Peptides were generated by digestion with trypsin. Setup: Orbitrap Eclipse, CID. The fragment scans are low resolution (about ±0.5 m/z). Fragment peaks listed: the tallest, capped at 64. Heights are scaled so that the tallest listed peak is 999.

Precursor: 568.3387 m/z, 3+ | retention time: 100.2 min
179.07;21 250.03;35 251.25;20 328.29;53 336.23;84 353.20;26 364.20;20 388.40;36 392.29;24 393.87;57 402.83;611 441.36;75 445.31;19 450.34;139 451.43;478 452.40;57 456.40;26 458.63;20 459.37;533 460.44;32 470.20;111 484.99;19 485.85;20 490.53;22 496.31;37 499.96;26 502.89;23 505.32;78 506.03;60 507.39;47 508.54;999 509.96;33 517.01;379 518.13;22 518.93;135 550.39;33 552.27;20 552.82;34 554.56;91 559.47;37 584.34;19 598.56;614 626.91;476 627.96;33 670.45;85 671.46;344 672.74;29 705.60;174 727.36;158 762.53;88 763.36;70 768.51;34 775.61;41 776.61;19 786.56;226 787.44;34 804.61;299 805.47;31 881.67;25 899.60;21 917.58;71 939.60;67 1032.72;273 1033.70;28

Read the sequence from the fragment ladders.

Neutral mass 1701.994 Da (precursor m/z 568.3387, 3+).

Reading the y ions from the C-terminus, with water plus a proton (19.018) as the start:
y1 451.43: +432.41 = K(+304.21)
y2 508.54: +57.11 = G
y3 671.46: +162.92 = Y
y4 786.56: +115.10 = D
y5 899.60: +113.04 = L/I
Interval from the last y ion to the full peptide (MH+): 803.40 = an unassigned stretch

From the N-terminus, the b series, with one proton (1.007) as its origin:
b(n) 705.60: +704.59 = an unassigned stretch
b(n) 804.61: +99.01 = V
b(n) 917.58: +112.97 = L/I
b(n) 1032.72: +115.14 = D
Mass difference, last b ion to MH+ minus H2O: 652.27 = an unassigned stretch

The steps fix <704.59>VLDYGK(+304.21), where a mass stands for residues that they leave open. L is written for L/I.

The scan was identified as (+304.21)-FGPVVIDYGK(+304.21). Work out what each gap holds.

Gap 704.59 -> (+304.21)-FGPV (704.418)
The peptide's calculated mass is 1701.995 Da.

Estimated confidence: confident, 99%
Peak identities:
336.23	y3(2+)
402.83	b5(2+)
450.34	y5(2+) or b6-H2O(2+)
451.43	y1
459.37	b6(2+)
490.53	y2-H2O
499.96	y6(2+)
508.54	y2
517.01	b7(2+)
598.56	b8(2+)
671.46	y3
705.60	b4
768.51	y4-H2O
786.56	y4
787.44	y4 M+1
804.61	b5
805.47	b5 M+1
899.60	y5
917.58	b6
1032.72	b7
1033.70	b7 M+1